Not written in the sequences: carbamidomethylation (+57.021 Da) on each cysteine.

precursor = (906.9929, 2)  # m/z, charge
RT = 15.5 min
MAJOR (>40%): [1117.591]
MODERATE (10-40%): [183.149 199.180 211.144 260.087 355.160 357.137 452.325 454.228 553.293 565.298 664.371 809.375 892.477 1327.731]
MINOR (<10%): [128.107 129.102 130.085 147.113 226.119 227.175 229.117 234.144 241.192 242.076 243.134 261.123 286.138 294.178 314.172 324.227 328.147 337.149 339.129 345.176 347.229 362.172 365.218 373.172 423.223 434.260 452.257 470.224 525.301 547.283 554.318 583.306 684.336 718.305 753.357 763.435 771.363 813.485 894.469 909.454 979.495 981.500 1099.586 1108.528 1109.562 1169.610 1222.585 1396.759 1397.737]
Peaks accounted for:
- 147.113: y1
- 234.144: y2
- 347.229: y3
- 434.260: y4
- 565.298: y5
- 664.371: y6
- 763.435: y7
- 892.477: y8
- 1117.591: y10
- 1327.731: y12
- 227.175: b2
- 583.306: b6
- 129.102: y1-H2O
- 130.085: y1-NH3
- 547.283: y5-H2O
- 1099.586: y10-H2O
- 1396.759: y13-H2O
- 1397.737: y13-NH3
- 199.180: a2
- 183.149: int. PL-CO
- 211.144: int. PL
- 226.119: int. PQ
- 229.117: int. LD
- 242.076: int. DGS-H2O
- 260.087: int. DGS
- 286.138: int. LDG
- 337.149: int. PQE-H2O
- 355.160: int. PQE
- 357.137: int. DGSP
- 373.172: int. LDGS
- 454.228: int. PQEV
- 553.293: int. PQEVV
- 684.336: int. PQEVVM
Top candidate: LLDGSPLPQEVVMSLSK
Match confidence: 0.99
PTMs: none; Precursor error: +0.5 ppm; Explained intensity: 72%; Order not fixed by the main ion series: D3-S5, P8-Q9

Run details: Sample details: material: cells. The digest was prepared with trypsin. Instrument for these spectra: Orbitrap Fusion Lumos.